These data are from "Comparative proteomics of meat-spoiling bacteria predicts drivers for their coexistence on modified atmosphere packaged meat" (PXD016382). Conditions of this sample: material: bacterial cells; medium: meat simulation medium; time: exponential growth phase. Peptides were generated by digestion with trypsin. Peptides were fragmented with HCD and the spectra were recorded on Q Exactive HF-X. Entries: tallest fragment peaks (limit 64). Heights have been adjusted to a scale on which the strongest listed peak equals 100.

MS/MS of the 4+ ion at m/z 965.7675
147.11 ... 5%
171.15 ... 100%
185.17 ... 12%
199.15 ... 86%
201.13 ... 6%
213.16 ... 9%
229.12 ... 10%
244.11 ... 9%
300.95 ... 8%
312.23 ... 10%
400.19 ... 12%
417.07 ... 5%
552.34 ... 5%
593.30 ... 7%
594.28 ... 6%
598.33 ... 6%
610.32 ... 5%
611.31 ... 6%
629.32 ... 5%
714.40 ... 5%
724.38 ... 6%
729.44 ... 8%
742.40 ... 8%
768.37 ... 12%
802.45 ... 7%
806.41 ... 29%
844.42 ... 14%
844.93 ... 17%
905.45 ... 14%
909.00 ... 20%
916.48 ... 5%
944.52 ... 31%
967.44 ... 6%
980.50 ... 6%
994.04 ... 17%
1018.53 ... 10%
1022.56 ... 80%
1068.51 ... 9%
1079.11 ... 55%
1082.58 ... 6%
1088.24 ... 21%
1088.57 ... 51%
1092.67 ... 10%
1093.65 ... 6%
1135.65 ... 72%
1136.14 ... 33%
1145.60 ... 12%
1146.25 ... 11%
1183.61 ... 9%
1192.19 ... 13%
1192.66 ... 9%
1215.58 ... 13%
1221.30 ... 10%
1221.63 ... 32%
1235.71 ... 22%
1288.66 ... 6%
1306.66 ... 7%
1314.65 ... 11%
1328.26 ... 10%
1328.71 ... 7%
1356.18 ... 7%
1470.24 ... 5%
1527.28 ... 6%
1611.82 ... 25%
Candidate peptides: {"VVIDGNPLLEVVSQDKATEQLPTVVFYHGWTNYK": 0.90}
Mods: none | Theoretical neutral mass: 3858.9832 Da | Precursor error: +14.9 ppm | Explained intensity: 45% | Backbone bonds with an ion: 13 of 33 | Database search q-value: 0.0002 | Taxon: Carnobacterium maltaromaticum | Residues whose order the peaks leave open: D4-N6, P7-L9, E10-V11, S13-L21, P22-V24, G29-Y33
Fragment annotation:
y1: 147.11
a2: 171.15
b2: 199.15
b3: 312.23
internal-IDGN: 400.19
internal-PLLEV: 552.34
b6: 598.33
y6: 768.37
y13 2+: 806.41
y7: 905.45
y25 3+: 980.50
y8: 1068.51
y28 3+: 1088.24
y28 3+ isotope: 1088.57
y31 3+: 1183.61
y9: 1215.58
y32 3+: 1221.30
y32 3+ isotope: 1221.63
y22 2+: 1306.66
y10: 1314.65
y23 2+: 1356.18
y25 2+: 1470.24
y13: 1611.82